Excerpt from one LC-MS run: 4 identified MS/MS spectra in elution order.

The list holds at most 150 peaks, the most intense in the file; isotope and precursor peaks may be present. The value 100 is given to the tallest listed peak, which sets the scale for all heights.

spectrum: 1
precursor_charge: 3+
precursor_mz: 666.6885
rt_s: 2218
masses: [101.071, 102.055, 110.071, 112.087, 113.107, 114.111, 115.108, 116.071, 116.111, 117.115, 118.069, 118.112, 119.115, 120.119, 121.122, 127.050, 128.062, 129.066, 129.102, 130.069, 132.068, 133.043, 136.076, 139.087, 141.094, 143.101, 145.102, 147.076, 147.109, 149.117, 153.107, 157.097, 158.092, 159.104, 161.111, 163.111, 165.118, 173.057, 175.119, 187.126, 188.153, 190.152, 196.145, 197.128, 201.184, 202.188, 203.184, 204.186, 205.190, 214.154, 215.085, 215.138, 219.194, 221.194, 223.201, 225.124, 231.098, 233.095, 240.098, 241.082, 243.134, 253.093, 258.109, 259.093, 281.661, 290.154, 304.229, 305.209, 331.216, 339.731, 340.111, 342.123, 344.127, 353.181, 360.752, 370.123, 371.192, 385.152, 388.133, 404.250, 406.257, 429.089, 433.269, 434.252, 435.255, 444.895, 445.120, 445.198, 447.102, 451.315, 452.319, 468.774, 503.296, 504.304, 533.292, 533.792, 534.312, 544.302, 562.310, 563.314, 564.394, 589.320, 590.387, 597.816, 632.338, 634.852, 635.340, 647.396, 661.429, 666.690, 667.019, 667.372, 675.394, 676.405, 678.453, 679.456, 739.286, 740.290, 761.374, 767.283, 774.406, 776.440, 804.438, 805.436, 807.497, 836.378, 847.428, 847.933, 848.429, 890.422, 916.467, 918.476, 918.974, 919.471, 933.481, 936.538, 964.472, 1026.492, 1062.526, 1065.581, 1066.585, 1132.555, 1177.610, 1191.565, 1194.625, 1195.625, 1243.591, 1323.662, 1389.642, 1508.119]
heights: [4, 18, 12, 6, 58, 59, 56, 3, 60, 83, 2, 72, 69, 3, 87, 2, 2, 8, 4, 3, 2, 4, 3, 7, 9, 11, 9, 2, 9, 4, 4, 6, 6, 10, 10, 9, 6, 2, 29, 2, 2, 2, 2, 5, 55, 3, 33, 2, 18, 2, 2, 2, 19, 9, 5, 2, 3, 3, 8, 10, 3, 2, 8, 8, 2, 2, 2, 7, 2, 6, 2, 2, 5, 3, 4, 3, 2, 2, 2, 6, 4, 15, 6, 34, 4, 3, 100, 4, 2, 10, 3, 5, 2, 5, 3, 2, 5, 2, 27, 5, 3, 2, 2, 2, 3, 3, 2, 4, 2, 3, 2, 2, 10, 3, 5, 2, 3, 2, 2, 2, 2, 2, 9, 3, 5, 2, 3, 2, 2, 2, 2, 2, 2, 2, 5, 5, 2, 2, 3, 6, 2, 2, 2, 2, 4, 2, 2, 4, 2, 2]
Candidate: [iTRAQ8plex]-EQLEEEEEAK[iTRAQ8plex]R
Certainty: 0.99
Peak identities: 101.071 [Imm-Q]; 102.055 [Imm-E]; 112.087 [Imm-R-NH3]; 113.107 [tag reporter]; 114.111 [tag reporter]; 115.108 [tag reporter]; 116.111 [tag reporter]; 117.115 [tag reporter]; 118.112 [tag reporter]; 119.115 [tag reporter]; 120.119 [tag reporter]; 121.122 [tag reporter]; 158.092 [y1-NH3]; 175.119 [y1]; 305.209 [intact tag]; 331.216 [y3-NH3++]; 339.731 [y3++]; 353.181 [int(QLE-H2O)]; 370.123 [int(EEE-H2O)]; 371.192 [int(QLE)]; 388.133 [int(EEE)]; 404.250 [y4++]; 406.257 [a1]; 434.252 [b1]; 435.255 [b1 M+1]; 468.774 [y5++]; 533.292 [y6++]; 533.792 [y6++ M+1]; 534.312 [a2]; 544.302 [b2-H2O]; 562.310 [b2]; 563.314 [b2 M+1]; 590.387 [y2-NH3]; 597.816 [y7++]; 647.396 [a3]; 661.429 [y3-NH3]; 666.690 [precursor+++]; 667.019 [precursor+++ M+1]; 675.394 [b3]; 676.405 [b3 M+1]; 678.453 [y3]; 679.456 [y3 M+1]; 776.440 [a4]; 804.438 [b4]; 805.436 [b4 M+1]; 807.497 [y4]; 933.481 [b5]; 936.538 [y5]; 1062.526 [b6]; 1065.581 [y6]; 1066.585 [y6 M+1]; 1191.565 [b7]; 1194.625 [y7]; 1195.625 [y7 M+1]; 1323.662 [y8]

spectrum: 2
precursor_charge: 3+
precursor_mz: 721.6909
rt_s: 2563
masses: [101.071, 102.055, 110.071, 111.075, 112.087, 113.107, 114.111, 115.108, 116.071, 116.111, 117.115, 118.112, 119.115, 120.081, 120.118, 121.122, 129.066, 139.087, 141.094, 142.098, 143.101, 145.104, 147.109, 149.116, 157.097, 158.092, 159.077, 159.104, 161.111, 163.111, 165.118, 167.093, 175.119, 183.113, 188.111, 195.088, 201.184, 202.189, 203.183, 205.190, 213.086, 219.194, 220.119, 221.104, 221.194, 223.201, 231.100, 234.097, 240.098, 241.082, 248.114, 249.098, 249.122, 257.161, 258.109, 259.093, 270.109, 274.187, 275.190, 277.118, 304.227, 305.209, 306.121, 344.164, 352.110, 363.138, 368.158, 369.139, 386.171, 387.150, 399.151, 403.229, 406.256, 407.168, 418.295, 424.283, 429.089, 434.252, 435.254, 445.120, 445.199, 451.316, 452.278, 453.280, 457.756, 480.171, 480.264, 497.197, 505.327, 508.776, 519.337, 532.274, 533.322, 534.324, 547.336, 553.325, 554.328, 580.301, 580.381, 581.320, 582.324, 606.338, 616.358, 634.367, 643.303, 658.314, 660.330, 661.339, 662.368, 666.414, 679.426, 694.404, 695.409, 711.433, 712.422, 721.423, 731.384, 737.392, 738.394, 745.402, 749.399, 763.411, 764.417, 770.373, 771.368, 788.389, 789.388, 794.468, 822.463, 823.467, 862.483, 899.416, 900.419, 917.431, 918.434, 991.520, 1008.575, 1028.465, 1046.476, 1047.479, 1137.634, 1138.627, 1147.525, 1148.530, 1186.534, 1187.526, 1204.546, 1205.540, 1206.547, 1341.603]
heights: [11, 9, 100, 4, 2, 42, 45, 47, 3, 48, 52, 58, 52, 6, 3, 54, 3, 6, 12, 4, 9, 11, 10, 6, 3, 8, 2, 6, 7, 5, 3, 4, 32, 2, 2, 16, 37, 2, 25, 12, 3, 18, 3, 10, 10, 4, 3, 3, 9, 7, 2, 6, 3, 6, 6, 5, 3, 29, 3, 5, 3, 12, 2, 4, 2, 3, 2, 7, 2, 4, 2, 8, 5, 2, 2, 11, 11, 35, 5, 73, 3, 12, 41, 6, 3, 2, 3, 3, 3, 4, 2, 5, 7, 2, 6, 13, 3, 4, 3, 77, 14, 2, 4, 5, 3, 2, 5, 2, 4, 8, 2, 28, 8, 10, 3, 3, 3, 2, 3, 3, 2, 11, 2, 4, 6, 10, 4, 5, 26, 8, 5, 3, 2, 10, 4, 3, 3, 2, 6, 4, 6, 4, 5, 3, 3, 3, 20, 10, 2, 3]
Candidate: [iTRAQ8plex]-FELQHGTEEQQEEVR
Certainty: 0.99
Peak identities: 101.071 [Imm-Q]; 102.055 [Imm-E]; 110.071 [Imm-H]; 111.075 [Imm-H M+1]; 112.087 [Imm-R-NH3]; 113.107 [tag reporter]; 114.111 [tag reporter]; 115.108 [tag reporter]; 116.111 [tag reporter]; 117.115 [tag reporter]; 118.112 [tag reporter]; 119.115 [tag reporter]; 120.118 [tag reporter]; 121.122 [tag reporter]; 158.092 [y1-NH3]; 159.077 [int(GT)]; 167.093 [int(HG-CO)]; 175.119 [y1]; 195.088 [int(HG)]; 213.086 [int(TE-H2O)]; 231.100 [int(TE)]; 240.098 [int(EQ-H2O)]; 241.082 [int(EE-H2O)]; 257.161 [y2-NH3]; 258.109 [int(EQ)]; 259.093 [int(EE)]; 274.187 [y2]; 275.190 [y2 M+1]; 305.209 [intact tag]; 368.158 [int(EQQ-H2O)]; 369.139 [int(EEQ-H2O)]; 386.171 [int(EQQ)]; 387.150 [int(EEQ)]; 403.229 [y3]; 424.283 [a1]; 452.278 [b1]; 453.280 [b1 M+1]; 480.264 [b5++]; 508.776 [b6++]; 532.274 [y4]; 553.325 [a2]; 554.328 [a2 M+1]; 581.320 [b2]; 582.324 [b2 M+1]; 643.303 [y5-NH3]; 660.330 [y5]; 661.339 [y5 M+1]; 666.414 [a3]; 694.404 [b3]; 695.409 [b3 M+1]; 770.373 [y6-H2O]; 771.368 [y6-NH3]; 788.389 [y6]; 789.388 [y6 M+1]; 794.468 [a4]; 822.463 [b4]; 823.467 [b4 M+1]; 899.416 [y7-H2O]; 900.419 [y7-H2O M+1]; 917.431 [y7]; 918.434 [y7 M+1]; 1028.465 [y8-H2O]; 1046.476 [y8]; 1047.479 [y8 M+1]; 1147.525 [y9]; 1148.530 [y9 M+1]; 1186.534 [y10-H2O]; 1187.526 [y10-H2O M+1]; 1204.546 [y10]; 1205.540 [y10 M+1]; 1206.547 [y10 M+2]; 1341.603 [y11]

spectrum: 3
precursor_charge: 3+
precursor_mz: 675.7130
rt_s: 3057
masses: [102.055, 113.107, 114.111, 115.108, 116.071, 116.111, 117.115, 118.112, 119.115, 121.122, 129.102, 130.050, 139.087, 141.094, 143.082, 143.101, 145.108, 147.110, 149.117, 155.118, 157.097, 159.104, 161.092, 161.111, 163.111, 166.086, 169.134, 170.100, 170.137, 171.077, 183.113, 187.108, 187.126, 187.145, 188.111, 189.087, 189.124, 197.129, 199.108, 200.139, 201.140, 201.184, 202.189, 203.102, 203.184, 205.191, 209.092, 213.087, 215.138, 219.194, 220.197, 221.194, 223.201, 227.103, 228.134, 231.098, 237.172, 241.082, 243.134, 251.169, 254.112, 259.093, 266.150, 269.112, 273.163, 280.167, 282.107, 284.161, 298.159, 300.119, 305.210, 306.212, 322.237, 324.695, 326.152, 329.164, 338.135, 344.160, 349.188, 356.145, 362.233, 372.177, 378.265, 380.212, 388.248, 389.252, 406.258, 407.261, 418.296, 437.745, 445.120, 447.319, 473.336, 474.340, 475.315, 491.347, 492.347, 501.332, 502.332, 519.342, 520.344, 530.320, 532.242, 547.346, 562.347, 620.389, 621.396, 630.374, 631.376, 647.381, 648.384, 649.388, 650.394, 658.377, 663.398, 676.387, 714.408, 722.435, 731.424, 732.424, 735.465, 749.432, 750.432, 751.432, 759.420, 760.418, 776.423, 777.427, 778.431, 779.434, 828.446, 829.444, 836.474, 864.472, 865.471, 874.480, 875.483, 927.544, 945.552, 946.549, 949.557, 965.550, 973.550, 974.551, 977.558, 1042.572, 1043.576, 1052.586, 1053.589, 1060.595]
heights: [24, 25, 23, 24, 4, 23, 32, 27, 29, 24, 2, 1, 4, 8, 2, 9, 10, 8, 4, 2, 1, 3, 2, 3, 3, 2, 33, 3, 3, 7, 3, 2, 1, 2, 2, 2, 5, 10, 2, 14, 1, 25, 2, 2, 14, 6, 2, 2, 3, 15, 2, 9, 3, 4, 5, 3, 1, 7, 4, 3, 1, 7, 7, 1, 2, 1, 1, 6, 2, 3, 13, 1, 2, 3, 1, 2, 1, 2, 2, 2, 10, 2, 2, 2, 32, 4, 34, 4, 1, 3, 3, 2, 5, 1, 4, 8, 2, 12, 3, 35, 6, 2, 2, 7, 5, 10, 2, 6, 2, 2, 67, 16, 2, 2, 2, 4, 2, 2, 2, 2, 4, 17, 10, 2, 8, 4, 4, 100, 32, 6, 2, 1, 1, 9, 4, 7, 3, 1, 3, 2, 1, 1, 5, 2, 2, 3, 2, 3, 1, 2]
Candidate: [iTRAQ8plex]-TLEEPVSTEK[iTRAQ8plex]NIG
Certainty: 0.99
Peak identities: 102.055 [Imm-E]; 113.107 [tag reporter]; 114.111 [tag reporter]; 115.108 [tag reporter]; 116.111 [tag reporter]; 117.115 [tag reporter]; 118.112 [tag reporter]; 119.115 [tag reporter]; 121.122 [tag reporter]; 161.092 [int(ST-CO)]; 169.134 [int(PV-CO)]; 170.137 [int(PV-CO) M+1]; 171.077 [int(ST-H2O)]; 187.108 [int(VS)]; 189.087 [int(ST)]; 189.124 [y2]; 197.129 [int(PV)]; 199.108 [int(EP-CO)]; 200.139 [int(NI-CO)]; 201.140 [int(NI-CO) M+1]; 203.102 [int(TE-CO)]; 209.092 [int(EP-H2O)]; 213.087 [int(TE-H2O)]; 215.138 [int(LE-CO)]; 227.103 [int(EP)]; 228.134 [int(NI)]; 231.098 [int(TE)]; 241.082 [int(EE-H2O)]; 243.134 [int(LE)]; 259.093 [int(EE)]; 266.150 [int(PVS-H2O)]; 284.161 [int(PVS)]; 305.210 [intact tag]; 306.212 [intact tag M+1]; 338.135 [int(EEP-H2O)]; 356.145 [int(EEP)]; 372.177 [int(LEE)]; 378.265 [a1]; 406.258 [b1]; 407.261 [b1 M+1]; 491.347 [a2]; 492.347 [a2 M+1]; 501.332 [b2-H2O]; 502.332 [b2-H2O M+1]; 519.342 [b2]; 520.344 [b2 M+1]; 547.346 [int(K[iTRAQ8plex]N)]; 562.347 [int(EK[iTRAQ8plex])]; 620.389 [a3]; 621.396 [a3 M+1]; 630.374 [b3-H2O]; 631.376 [b3-H2O M+1]; 648.384 [b3]; 649.388 [b3 M+1]; 650.394 [b3 M+2]; 658.377 [int(EK[iTRAQ8plex]N-H2O)]; 663.398 [int(TEK[iTRAQ8plex])]; 676.387 [int(EK[iTRAQ8plex]N)]; 735.465 [y4]; 749.432 [a4]; 750.432 [int(STEK[iTRAQ8plex])]; 751.432 [int(STEK[iTRAQ8plex]) M+1]; 759.420 [b4-H2O]; 760.418 [b4-H2O M+1]; 777.427 [b4]; 778.431 [b4 M+1]; 779.434 [b4 M+2]; 874.480 [b5]; 875.483 [b5 M+1]; 945.552 [a6]; 946.549 [int(PVSTEK[iTRAQ8plex])]; 965.550 [y6]; 973.550 [b6]; 974.551 [b6 M+1]; 1042.572 [b7-H2O]; 1043.576 [b7-H2O M+1]; 1052.586 [y7]; 1053.589 [y7 M+1]

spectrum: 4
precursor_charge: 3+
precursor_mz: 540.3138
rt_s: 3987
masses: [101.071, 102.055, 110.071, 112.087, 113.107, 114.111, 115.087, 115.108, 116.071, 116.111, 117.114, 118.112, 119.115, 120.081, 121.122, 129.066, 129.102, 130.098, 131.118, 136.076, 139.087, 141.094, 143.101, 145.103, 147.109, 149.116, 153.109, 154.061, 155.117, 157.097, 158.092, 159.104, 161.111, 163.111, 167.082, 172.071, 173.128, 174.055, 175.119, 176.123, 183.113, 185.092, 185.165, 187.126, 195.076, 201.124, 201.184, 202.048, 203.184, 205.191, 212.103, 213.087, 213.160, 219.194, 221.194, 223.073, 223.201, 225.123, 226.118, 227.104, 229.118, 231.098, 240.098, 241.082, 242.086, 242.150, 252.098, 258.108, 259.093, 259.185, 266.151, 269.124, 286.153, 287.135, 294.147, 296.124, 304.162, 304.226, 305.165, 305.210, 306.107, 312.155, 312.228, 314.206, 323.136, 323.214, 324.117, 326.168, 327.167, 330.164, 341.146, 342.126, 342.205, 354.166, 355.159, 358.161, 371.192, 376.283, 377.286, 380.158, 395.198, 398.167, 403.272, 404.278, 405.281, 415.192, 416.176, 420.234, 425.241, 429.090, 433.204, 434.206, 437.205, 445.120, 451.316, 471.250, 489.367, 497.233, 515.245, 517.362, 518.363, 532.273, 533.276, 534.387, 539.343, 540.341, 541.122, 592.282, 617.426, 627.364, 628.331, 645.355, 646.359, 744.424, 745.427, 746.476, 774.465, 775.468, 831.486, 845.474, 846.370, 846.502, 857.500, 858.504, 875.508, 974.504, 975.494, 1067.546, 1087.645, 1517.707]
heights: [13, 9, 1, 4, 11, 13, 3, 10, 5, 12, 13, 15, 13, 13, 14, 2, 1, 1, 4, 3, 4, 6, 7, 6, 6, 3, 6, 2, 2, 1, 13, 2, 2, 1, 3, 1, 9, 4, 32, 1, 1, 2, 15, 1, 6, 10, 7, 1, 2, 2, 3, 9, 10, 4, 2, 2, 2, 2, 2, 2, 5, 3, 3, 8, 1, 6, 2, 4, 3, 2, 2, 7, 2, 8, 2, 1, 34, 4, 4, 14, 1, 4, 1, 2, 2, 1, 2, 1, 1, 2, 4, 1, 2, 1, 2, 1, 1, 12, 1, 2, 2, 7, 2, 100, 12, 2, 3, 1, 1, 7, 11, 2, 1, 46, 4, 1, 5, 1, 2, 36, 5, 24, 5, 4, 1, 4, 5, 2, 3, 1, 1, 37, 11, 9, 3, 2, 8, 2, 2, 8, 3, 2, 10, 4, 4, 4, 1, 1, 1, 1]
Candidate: [iTRAQ8plex]-VLQETVLVEER
Certainty: 0.99
Peak identities: 101.071 [Imm-Q]; 102.055 [Imm-E]; 112.087 [Imm-R-NH3]; 113.107 [tag reporter]; 114.111 [tag reporter]; 115.108 [tag reporter]; 116.111 [tag reporter]; 117.114 [tag reporter]; 118.112 [tag reporter]; 119.115 [tag reporter]; 121.122 [tag reporter]; 158.092 [y1-NH3]; 173.128 [int(TV-CO)]; 175.119 [y1]; 176.123 [y1 M+1]; 183.113 [int(TV-H2O)]; 185.165 [int(VL-CO)]; 201.124 [int(TV)]; 213.087 [int(ET-H2O)]; 213.160 [int(VL)]; 229.118 [int(VE)]; 231.098 [int(ET)]; 240.098 [int(QE-H2O)]; 241.082 [int(EE-H2O)]; 242.086 [int(EE-H2O) M+1]; 242.150 [int(LQ)]; 258.108 [int(QE)]; 259.093 [int(EE)]; 286.153 [y2-H2O]; 287.135 [y2-NH3]; 304.162 [y2]; 305.165 [y2 M+1]; 305.210 [intact tag]; 312.155 [int(ETV-H2O)]; 312.228 [int(VLV)]; 314.206 [int(TVL)]; 330.164 [int(ETV)]; 342.205 [int(LVE)]; 358.161 [int(VEE)]; 371.192 [int(LQE)]; 376.283 [a1]; 377.286 [a1 M+1]; 404.278 [b1]; 405.281 [b1 M+1]; 415.192 [y3-H2O]; 416.176 [y3-NH3]; 433.204 [y3]; 434.206 [y3 M+1]; 471.250 [int(LVEE)]; 489.367 [a2]; 515.245 [y4-NH3]; 517.362 [b2]; 518.363 [b2 M+1]; 532.273 [y4]; 533.276 [y4 M+1]; 617.426 [a3]; 628.331 [y5-NH3]; 645.355 [y5]; 646.359 [y5 M+1]; 744.424 [y6]; 745.427 [y6 M+1]; 746.476 [a4]; 774.465 [b4]; 775.468 [b4 M+1]; 845.474 [y7]; 857.500 [b5-H2O]; 858.504 [b5-H2O M+1]; 875.508 [b5]; 974.504 [y8]; 975.494 [y8 M+1]; 1087.645 [b7]

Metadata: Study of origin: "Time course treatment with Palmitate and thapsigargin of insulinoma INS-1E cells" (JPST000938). The sample was prepared from Rattus rattus. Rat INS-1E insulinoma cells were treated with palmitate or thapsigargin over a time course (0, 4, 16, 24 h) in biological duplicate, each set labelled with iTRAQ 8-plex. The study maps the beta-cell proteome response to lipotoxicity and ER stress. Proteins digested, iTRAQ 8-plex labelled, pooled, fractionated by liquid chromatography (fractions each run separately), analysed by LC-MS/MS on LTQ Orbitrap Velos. The sample: material: INS-1E insulinoma cells; strain: INS-1E. Protease: trypsin. Instrument: LTQ Orbitrap Velos, HCD.